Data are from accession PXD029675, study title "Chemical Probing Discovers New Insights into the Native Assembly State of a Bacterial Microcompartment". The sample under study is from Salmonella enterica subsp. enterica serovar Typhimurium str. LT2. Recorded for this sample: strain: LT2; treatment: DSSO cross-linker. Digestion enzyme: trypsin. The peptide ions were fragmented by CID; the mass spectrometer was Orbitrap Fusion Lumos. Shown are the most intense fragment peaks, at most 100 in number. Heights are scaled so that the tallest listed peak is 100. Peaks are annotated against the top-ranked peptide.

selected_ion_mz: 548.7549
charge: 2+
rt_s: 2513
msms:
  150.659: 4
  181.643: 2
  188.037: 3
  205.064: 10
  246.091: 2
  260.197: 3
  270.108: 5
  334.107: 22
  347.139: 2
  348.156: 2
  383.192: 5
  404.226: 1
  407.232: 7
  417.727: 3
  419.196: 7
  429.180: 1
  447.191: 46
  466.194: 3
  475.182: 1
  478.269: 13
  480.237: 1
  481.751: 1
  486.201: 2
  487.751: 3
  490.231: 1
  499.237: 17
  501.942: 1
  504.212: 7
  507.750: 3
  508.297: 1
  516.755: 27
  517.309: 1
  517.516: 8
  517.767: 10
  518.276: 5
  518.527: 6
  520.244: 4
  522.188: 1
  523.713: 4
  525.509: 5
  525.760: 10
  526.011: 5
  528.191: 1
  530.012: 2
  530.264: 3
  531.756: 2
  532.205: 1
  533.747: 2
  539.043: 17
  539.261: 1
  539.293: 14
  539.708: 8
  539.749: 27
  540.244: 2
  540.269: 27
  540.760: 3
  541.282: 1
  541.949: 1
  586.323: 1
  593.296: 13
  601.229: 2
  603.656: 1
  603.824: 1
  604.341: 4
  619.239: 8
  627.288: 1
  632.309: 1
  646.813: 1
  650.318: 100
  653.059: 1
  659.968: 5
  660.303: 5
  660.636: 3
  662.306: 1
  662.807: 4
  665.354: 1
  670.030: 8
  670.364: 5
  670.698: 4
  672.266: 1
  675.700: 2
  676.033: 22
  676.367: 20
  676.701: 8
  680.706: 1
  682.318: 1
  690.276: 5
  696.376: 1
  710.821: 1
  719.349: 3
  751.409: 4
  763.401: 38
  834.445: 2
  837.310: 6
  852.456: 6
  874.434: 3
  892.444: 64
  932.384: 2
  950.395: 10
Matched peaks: 205.064 [b2], 260.197 [y2], 270.108 [b3-CH4SO], 334.107 [b3], 383.192 [b4-CH4SO], 407.232 [y3], 419.196 [a4], 429.180 [b4-H2O], 447.191 [b4], 478.269 [y4], 486.201 [b5-H2O], 504.212 [b5], 516.755 [parent-CH4SO++], 520.244 [y9++], 539.749 [parent-H2O++], 540.244 [parent-NH3++], 586.323 [y6-CH4SO], 593.296 [y5], 601.229 [b6-H2O], 619.239 [b6], 632.309 [y6-H2O], 650.318 [y6], 672.266 [b7-H2O], 690.276 [b7], 763.401 [y7], 837.310 [b8], 874.434 [y8-H2O], 892.444 [y8], 932.384 [b9-H2O], 950.395 [b9]
Putative peptide: GM[+15.9949]ELGDAM[+15.9949]LK (prob. 99%)
Modified residues: oxidation on M2 and oxidation on M8; Error: +1.1 ppm; Matched intensity: 59%; Backbone bonds with an ion: 9 of 9; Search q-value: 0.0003
Likely also present: MNTFSLQTR/2 at m/z 549.27, with 246.091 [b2], 347.139 [b3], 404.226 [y3], 517.309 [y4], 604.341 [y5], 751.409 [y6], 852.456 [y7]